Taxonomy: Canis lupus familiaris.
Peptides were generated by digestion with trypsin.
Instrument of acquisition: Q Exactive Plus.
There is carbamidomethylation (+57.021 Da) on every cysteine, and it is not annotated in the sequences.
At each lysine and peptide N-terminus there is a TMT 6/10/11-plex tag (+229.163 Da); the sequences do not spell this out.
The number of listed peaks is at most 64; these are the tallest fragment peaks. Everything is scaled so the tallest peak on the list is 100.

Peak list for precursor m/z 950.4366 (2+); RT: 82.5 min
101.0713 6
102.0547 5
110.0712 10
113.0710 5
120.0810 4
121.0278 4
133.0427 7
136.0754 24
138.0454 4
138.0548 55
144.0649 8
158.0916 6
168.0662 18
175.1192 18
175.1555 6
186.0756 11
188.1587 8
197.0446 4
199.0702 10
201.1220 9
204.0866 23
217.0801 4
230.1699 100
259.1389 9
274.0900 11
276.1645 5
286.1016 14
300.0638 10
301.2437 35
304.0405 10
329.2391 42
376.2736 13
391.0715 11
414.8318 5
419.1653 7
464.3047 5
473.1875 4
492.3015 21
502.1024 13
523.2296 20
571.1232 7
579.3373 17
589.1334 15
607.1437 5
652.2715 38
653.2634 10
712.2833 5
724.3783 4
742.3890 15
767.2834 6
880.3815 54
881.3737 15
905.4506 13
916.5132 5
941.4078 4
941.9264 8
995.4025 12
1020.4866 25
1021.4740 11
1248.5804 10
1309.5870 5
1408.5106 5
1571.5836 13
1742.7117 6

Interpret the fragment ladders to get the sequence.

For the precursor at m/z 950.4366 in charge state 2+, the neutral mass is 1898.859 Da.

y ladder, read from the C-terminal end, beginning with water plus a proton (19.018):
y1 175.1192: +156.1014 = R
y2 276.1645: +101.0453 = T
y4 523.2296: +247.0651 = tentatively C(+57.02) + S, order unknown
y5 652.2715: +129.0419 = E
y7 880.3815: +228.1100 = tentatively D + L/I, or E + V, or M + P, order unknown
y8 995.4025: +115.0210 = a gap consistent with D
From the last y ion to the whole peptide (MH+): 904.46 = a gap, not read here

For the b series, read from the N-terminus and start from a proton (1.007):
b1 329.2391: +328.2318 = V with the terminal +229.16
b2 492.3015: +163.0624 = Y
b3 579.3373: +87.0358 = S
b4 742.3890: +163.0517 = Y
b5 905.4506: +163.0616 = Y
b6 1020.4866: +115.0360 = a gap consistent with D
b8 1248.5804: +228.0938 = tentatively D + L/I, or E + V, or M + P, or N + N, order unknown

Putting the steps together: VYSYY<gap 115.0360><gap 228.0938>E<gap 247.0651>TR. This is not a full sequence.

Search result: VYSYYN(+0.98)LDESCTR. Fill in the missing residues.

The gap of 115.0360 is N(+0.98), calculated 115.027.
The gap of 228.0938 is LD, calculated 228.111.
The gap of 247.0651 is SC(+57.02), calculated 247.063.
The peptide's calculated mass is 1898.856 Da.

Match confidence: confident, 99%
Annotation: 175.1192 y1, 276.1645 y2, 523.2296 y4, 652.2715 y5, 880.3815 y7, 995.4025 y8, 329.2391 b1, 492.3015 b2, 579.3373 b3, 742.3890 b4, 905.4506 b5, 1020.4866 b6, 1248.5804 b8, 158.0916 y1-NH3, 259.1389 y2-NH3, 419.1653 y3-NH3, 724.3783 b4-H2O, 301.2437 a1, 464.3047 a2, 941.9264 parent-NH3²⁺, 199.0702 int ES-H2O, 217.0801 int ES, 473.1875 int N(+0.98)LDE, 102.0547 immonium E, 133.0427 immonium C(cam), 136.0754 immonium Y, 230.1699 intact tag